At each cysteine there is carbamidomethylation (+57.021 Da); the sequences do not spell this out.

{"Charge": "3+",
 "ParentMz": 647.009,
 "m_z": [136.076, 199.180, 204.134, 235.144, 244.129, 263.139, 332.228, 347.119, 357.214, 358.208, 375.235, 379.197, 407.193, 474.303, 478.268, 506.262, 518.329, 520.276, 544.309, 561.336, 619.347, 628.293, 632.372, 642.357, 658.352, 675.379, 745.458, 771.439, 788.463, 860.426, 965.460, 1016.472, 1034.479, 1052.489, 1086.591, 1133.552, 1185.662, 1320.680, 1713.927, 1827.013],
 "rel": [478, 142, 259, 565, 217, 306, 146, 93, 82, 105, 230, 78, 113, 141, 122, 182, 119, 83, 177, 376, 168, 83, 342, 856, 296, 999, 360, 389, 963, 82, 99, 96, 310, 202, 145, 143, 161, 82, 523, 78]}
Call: VYSGVLSSGDSVLNSVK[+43.0058]GK
Reliability: 0.90
Modifications: carbamylation on K17
Formula: C83H139N23O30
Share of listed intensity explained: 69%
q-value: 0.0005
From protein: Elongation factor G 1 (fusA, Q9HWD2)
Position in protein: 338-356
Measured neutral mass: 1938.005 Da
Fragment ions: 136.076 (Imm-Y); 204.134 (y2+); 235.144 (a2+); 244.129 (int SGV); 263.139 (b2+); 347.119 (int SSGD); 357.214 (int SGVL); 358.208 (y3-NH3+); 375.235 (y3+); 379.197 (a4+); 407.193 (b4+); 474.303 (y4+); 478.268 (a5+); 506.262 (b5+); 544.309 (y5-NH3+); 561.336 (y5+); 619.347 (b6+); 658.352 (y6-NH3+); 675.379 (y6+); 771.439 (y7-NH3+); 788.463 (y7+); 965.460 (b10+); 1034.479 (b11-H2O+); 1052.489 (b11+); 1133.552 (b12-H2O+); 1320.680 (y13+)

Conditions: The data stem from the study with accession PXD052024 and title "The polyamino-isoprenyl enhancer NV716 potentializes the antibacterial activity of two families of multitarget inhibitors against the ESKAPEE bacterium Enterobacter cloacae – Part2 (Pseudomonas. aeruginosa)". Source organism: Pseudomonas aeruginosa BWHPSA046. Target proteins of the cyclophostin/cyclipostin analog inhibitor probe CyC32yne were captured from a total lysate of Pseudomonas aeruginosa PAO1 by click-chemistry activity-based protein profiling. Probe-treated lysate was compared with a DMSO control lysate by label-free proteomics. Sample details: strain: PAO1; material: total cell lysate; extract: streptavidin enrichment of desthiobiotin-clicked proteins. Peptides were generated by digestion with trypsin. Acquired on Q Exactive Plus. Processing: isotope clusters collapsed and converted to charge 1; other peaks left as measured.